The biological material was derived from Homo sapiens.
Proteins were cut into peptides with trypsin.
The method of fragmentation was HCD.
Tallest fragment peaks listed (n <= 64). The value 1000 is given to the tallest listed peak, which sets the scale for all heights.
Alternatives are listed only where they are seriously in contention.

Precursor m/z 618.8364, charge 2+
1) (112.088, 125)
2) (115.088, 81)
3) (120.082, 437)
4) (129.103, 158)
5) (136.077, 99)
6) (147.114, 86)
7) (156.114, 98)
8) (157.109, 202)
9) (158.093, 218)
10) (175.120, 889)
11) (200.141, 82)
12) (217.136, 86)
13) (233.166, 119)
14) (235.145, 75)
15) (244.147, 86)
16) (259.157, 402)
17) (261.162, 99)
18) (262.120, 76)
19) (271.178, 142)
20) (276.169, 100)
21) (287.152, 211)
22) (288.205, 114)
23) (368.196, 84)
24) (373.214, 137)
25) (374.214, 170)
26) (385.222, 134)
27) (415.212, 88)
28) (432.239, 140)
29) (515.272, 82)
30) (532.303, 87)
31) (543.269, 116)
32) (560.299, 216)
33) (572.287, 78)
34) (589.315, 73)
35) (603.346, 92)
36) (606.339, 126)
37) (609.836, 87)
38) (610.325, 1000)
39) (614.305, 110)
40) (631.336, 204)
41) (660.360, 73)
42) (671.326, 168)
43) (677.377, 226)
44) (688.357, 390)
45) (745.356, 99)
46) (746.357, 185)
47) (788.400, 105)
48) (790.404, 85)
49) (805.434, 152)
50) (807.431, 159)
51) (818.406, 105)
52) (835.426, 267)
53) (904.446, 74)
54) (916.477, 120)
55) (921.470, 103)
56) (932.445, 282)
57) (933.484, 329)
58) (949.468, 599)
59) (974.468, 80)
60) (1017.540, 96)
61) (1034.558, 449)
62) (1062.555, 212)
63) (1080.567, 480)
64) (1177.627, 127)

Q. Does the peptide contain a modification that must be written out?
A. The answer is no.

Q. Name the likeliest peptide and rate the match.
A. RFQQAGFNLR
Confidence in the match: firm, 99%

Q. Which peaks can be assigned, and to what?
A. 112.088 [immonium R-NH3], 120.082 [immonium F], 157.109 [y1-H2O], 158.093 [y1-NH3], 175.120 [y1], 262.120 [int FN], 271.178 [y2-NH3], 287.152 [b2-NH3], 288.205 [y2], 385.222 [y3-NH3], 415.212 [b3-NH3], 432.239 [b3], 532.303 [a4], 543.269 [b4-NH3], 560.299 [b4], 589.315 [y5-NH3], 606.339 [y5], 609.836 [precursor-H2O++], 610.325 [precursor-NH3++], 614.305 [b5-NH3], 631.336 [b5], 660.360 [a6], 671.326 [b6-NH3], 677.377 [y6], 688.357 [b6], 805.434 [y7], 807.431 [a7], 818.406 [b7-NH3], 835.426 [b7], 916.477 [y8-NH3], 921.470 [a8], 932.445 [b8-NH3], 949.468 [b8], 1034.558 [a9], 1062.555 [b9], 1080.567 [y9]

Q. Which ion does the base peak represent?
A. m/z 610.325 is labelled precursor-NH3++, which refers to the whole peptide after loss of ammonia.

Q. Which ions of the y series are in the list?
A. y1, y2, y5, y6, y7 and y9.

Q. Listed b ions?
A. b3, b4, b5, b6, b7, b8 and b9.